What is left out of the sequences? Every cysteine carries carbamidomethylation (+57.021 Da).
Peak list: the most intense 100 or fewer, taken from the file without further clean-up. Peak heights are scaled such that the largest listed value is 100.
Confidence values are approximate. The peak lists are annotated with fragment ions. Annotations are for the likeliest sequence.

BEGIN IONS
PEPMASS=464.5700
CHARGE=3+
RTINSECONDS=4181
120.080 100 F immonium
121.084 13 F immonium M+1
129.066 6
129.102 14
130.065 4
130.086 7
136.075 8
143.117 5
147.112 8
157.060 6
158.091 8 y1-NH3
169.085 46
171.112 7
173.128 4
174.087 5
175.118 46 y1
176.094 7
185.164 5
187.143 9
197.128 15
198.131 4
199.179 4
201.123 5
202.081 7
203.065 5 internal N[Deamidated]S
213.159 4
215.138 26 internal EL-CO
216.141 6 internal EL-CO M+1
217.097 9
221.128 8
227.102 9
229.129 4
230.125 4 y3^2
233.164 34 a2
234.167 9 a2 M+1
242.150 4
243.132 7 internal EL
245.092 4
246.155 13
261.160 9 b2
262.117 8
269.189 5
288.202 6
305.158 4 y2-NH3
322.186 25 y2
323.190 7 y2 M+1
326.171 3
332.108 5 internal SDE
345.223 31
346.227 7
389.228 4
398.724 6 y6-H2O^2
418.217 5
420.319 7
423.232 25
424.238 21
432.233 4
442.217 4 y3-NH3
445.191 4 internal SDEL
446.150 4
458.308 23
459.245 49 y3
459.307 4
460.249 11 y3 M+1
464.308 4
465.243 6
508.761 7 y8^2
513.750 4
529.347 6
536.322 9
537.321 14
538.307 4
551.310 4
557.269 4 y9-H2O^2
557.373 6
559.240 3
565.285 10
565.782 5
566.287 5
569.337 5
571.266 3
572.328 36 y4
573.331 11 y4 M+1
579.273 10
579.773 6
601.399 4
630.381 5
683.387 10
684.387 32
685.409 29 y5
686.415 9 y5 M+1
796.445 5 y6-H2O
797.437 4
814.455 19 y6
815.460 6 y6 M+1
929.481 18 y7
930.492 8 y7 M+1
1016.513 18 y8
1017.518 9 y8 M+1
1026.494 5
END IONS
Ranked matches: {"IFN[Deamidated]SDELIHFR": "70%", "IFNSDELIHFR as its M+1 isotope": "30%"}
The extra dalton could be deamidation or an isotope peak.
Taxon: Homo sapiens; Observed mass: 1390.688 Da

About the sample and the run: Sample from Homo sapiens. Experimental condition: run type: fraction series; strain: HEK293; material: cells; dose: 1 mg peptide; fraction: 02. Peptides were generated by digestion with trypsin. Ions fragmented via HCD.